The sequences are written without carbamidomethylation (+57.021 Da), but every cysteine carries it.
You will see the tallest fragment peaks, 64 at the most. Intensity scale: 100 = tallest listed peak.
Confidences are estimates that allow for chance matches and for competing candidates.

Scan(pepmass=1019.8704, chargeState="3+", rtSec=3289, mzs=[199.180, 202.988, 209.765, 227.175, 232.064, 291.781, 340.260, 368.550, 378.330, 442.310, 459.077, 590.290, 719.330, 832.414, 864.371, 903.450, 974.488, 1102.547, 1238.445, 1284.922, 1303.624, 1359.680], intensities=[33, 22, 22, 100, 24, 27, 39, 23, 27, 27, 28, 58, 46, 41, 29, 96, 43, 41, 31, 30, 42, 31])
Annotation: 227.18 -> b(2), 903.45 -> y(9), 590.29 -> y(6), 719.33 -> y(7), 974.49 -> y(10), 832.41 -> y(8), 1102.55 -> y(11), 340.26 -> b(3), 199.18 -> a(2), 1359.68 -> y(27)++
Possible sequences:
1) ILLLDEATSALDTKSEGVVQAALEAASEGR - 90%
Modified residues: none
Calculated mass: 3056.5877 Da
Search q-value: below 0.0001
Protein's organism: Chaetomium thermophilum
Residues whose order the peaks leave open: L4-V19, A25-R30

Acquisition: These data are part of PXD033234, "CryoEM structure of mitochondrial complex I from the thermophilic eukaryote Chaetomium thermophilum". Material from Thermochaetoides thermophila was analysed. Sample conditions: material: purified mitochondrial complex I. Protein digestion was performed with trypsin. Acquired on Orbitrap Fusion Lumos with HCD.